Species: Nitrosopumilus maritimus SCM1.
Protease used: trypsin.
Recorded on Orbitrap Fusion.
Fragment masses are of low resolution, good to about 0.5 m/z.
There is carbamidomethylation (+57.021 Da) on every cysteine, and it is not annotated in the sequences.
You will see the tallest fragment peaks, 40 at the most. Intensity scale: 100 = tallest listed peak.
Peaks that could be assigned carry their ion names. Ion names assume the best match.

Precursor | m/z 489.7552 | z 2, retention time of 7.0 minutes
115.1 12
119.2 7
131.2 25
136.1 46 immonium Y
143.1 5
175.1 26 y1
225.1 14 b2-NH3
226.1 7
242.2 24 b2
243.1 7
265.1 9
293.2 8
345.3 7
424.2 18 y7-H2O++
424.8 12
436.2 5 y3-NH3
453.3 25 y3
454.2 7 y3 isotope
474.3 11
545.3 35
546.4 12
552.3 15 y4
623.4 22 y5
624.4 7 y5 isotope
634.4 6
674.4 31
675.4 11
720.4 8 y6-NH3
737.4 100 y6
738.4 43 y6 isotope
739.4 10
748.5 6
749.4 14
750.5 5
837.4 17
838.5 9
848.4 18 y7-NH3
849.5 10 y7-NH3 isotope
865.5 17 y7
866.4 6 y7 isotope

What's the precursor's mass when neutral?
The value is 977.496 Da, the product of (m/z − 1.00728) and 2.

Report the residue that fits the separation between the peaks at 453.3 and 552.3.
The gap comes to 99.0. The residue that fits is valine (V), residue mass 99.1.

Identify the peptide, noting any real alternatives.
IQNAVYDR (prob. 0.99)

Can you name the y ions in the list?
y1, y3, y4, y5, y6 and y7.

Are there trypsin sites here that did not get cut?
Count: 0.

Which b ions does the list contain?
b2.

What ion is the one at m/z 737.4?
Peak m/z 737.4 -> y6: the last 6 residues (NAVYDR), charge 1+.